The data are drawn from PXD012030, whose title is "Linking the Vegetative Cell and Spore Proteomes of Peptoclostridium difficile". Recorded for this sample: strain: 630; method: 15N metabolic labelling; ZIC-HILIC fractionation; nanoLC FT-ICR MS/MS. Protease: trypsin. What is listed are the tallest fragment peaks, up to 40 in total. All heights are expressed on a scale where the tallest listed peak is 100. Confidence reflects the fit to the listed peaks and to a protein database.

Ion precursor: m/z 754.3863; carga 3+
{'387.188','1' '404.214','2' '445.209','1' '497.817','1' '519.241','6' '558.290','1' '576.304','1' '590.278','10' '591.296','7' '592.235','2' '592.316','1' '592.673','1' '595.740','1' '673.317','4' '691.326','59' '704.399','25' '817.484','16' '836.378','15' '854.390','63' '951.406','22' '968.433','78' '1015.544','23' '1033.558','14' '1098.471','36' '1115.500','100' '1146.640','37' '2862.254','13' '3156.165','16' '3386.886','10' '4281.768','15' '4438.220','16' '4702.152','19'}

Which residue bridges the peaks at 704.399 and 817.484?
gap=113.085; residue=leucine or isoleucine (L/I); residue mass=113.084

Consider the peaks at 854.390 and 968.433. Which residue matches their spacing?
Here the gap is 114.043, a match for asparagine (N) with its residue mass of 114.043.

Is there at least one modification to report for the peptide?
No reportable modification.

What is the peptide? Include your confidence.
KEGLYIIESLFNYTADQEK
Confidence: 99%

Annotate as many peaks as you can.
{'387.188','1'[y3-NH3] '404.214','2'[y3] '445.209','1'[n/a] '497.817','1'[n/a] '519.241','6'[y4] '558.290','1'[n/a] '576.304','1'[n/a] '590.278','10'[y5] '591.296','7'[n/a] '592.235','2'[n/a] '592.316','1'[n/a] '592.673','1'[n/a] '595.740','1'[n/a] '673.317','4'[y6-H2O] '691.326','59'[y6] '704.399','25'[b6] '817.484','16'[b7] '836.378','15'[y7-H2O] '854.390','63'[y7] '951.406','22'[y8-NH3] '968.433','78'[y8] '1015.544','23'[b9-H2O] '1033.558','14'[b9] '1098.471','36'[y9-NH3] '1115.500','100'[y9] '1146.640','37'[b10] '2862.254','13'[n/a] '3156.165','16'[n/a] '3386.886','10'[n/a] '4281.768','15'[n/a] '4438.220','16'[n/a] '4702.152','19'[n/a]}

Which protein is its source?
Rubrerythrin (rbr1, Q183T4), residues 35 to 53.